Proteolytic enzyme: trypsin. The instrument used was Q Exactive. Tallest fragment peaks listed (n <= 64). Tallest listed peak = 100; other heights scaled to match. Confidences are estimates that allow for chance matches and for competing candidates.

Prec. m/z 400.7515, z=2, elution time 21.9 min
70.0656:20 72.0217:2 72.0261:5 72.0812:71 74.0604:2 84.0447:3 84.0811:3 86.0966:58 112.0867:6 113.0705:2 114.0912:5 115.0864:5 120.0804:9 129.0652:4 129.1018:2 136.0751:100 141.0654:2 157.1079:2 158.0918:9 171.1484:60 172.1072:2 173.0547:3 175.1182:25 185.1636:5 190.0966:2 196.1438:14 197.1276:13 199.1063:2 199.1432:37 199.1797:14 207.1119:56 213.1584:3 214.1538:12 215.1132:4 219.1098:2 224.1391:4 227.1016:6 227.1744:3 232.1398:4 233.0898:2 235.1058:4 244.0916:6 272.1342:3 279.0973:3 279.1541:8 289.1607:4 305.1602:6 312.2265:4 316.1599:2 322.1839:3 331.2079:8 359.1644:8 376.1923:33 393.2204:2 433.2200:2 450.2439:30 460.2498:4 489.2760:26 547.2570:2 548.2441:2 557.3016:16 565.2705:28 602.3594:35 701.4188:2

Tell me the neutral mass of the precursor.
Mass (neutral) 799.488 Da, computed as (m/z − 1.00728) × 2.

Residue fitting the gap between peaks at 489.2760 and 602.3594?
Observed difference: 113.0834. Matching residue: leucine or isoleucine (L/I). Residue mass: 113.0841.

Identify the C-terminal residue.
That is arginine (R).

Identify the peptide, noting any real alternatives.
#1 VVIISGGR: near certain, 99%

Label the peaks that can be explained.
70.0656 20 none
72.0217 2 none
72.0261 5 none
72.0812 71 imm V
74.0604 2 none
84.0447 3 none
84.0811 3 none
86.0966 58 imm L/I
112.0867 6 imm R-NH3
113.0705 2 none
114.0912 5 none
115.0864 5 none
120.0804 9 none
129.0652 4 none
129.1018 2 none
136.0751 100 none
141.0654 2 none
157.1079 2 y1-H2O
158.0918 9 y1-NH3
171.1484 60 a2
172.1072 2 none
173.0547 3 none
175.1182 25 y1
185.1636 5 internal-VI-CO
190.0966 2 none
196.1438 14 none
197.1276 13 none
199.1063 2 none
199.1432 37 b2
199.1797 14 internal-II-CO
207.1119 56 none
213.1584 3 internal-VI
214.1538 12 none
215.1132 4 y2-NH3
219.1098 2 none
224.1391 4 none
227.1016 6 none
227.1744 3 internal-II
232.1398 4 y2
233.0898 2 none
235.1058 4 none
244.0916 6 none
272.1342 3 y3-NH3
279.0973 3 none
279.1541 8 none
289.1607 4 y3
305.1602 6 none
312.2265 4 b3
316.1599 2 none
322.1839 3 none
331.2079 8 none
359.1644 8 y4-NH3
376.1923 33 y4
393.2204 2 none
433.2200 2 none
450.2439 30 none
460.2498 4 none
489.2760 26 y5
547.2570 2 none
548.2441 2 none
557.3016 16 none
565.2705 28 none
602.3594 35 y6
701.4188 2 none

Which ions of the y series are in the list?
y1, y2, y3, y4, y5 and y6.